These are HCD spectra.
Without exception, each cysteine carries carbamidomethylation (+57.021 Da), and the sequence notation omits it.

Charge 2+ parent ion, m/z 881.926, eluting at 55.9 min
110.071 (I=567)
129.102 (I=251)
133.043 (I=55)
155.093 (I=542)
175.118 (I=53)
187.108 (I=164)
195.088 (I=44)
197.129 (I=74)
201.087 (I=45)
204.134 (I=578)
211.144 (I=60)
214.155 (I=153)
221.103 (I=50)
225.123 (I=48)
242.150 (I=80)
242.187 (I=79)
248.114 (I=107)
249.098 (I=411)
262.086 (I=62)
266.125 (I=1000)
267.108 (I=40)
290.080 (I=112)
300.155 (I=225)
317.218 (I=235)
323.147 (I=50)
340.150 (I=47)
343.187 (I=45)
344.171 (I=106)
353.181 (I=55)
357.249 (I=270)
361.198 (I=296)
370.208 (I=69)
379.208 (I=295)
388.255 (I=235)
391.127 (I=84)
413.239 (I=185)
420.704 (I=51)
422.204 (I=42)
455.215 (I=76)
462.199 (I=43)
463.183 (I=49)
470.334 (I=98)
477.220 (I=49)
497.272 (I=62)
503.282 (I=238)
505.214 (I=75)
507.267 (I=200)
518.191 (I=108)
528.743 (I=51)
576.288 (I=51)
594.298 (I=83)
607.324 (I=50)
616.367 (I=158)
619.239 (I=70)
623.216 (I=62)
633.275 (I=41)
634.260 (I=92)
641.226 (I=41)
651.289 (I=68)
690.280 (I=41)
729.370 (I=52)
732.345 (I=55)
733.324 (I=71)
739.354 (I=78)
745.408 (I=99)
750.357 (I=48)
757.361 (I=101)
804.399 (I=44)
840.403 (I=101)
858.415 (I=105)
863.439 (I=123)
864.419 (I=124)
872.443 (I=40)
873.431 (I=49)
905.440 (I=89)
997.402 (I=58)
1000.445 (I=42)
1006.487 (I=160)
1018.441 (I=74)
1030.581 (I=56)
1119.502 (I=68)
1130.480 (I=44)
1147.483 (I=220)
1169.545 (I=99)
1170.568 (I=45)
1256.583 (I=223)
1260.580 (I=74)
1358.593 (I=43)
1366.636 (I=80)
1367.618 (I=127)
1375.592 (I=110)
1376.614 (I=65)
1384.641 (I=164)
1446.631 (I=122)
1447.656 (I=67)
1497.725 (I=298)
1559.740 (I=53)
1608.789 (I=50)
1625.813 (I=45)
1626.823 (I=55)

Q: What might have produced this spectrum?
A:
- HQIQSYTCEIDALKG | 99%

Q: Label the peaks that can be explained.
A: 204.134 y2+, 317.218 y3+, 388.255 y4+, 503.282 y5+, 616.367 y6+, 745.408 y7+, 905.440 y8+, 1006.487 y9+, 1169.545 y10+, 1256.583 y11+, 1384.641 y12+, 1497.725 y13+, 266.125 b2+, 379.208 b3+, 507.267 b4+, 594.298 b5+, 757.361 b6+, 858.415 b7+, 1018.441 b8+, 1147.483 b9+, 1375.592 b11+, 1446.631 b12+, 187.108 y2-NH3+, 1366.636 y12-H2O+, 1367.618 y12-NH3+, 248.114 b2-H2O+, 249.098 b2-NH3+, 361.198 b3-H2O+, 576.288 b5-H2O+, 739.354 b6-H2O+, 840.403 b7-H2O+, 420.704 b7-H2O++, 729.370 a6+, 214.155 QI-CO internal, 242.150 QI internal, 242.187 LK internal, 262.086 TC internal, 290.080 CE internal, 300.155 IDA internal, 370.208 QIQ internal, 391.127 TCE internal, 413.239 IDAL internal, 518.191 CEID internal, 110.071 Imm-H, 133.043 Imm-C(cam)

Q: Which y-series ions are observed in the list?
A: y2, y3, y4, y5, y6, y7, y8, y9, y10, y11, y12 and y13.